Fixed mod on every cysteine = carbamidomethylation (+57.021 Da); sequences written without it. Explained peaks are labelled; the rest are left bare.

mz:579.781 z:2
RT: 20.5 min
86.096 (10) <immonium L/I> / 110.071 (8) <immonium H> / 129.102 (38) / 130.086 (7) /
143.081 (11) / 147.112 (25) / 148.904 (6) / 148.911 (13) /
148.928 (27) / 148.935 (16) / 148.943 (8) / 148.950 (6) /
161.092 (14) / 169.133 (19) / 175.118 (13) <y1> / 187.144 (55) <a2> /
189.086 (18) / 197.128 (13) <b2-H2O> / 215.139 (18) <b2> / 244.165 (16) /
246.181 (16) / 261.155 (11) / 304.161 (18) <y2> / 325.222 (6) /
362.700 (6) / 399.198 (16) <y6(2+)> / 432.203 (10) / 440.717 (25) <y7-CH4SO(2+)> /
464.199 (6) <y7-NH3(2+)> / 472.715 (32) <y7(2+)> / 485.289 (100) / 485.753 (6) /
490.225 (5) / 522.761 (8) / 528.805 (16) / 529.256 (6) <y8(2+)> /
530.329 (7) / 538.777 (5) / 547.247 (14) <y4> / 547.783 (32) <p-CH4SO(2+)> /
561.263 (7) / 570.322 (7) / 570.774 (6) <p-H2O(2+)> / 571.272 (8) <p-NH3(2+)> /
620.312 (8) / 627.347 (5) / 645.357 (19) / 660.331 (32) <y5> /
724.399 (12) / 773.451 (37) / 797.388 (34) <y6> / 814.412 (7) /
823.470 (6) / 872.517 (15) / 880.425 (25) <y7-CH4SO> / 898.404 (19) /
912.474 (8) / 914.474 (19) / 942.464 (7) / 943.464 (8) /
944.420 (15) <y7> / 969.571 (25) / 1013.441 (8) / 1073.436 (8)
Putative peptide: TIM[+15.9949]HLNEER (confident, 99%)
Mods: oxidation on M3
Molecular formula: C47H79N15O17S
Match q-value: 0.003
Measured neutral mass: 1157.547 Da
Peptide ends: one end was not made by the enzyme

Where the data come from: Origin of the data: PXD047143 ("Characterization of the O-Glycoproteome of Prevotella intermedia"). Organism(s): Prevotella intermedia ATCC 25611 = DSM 20706. Conditions of this sample: strain: ATCC 25611. Digested with trypsin. Source instrument: Orbitrap Fusion Lumos.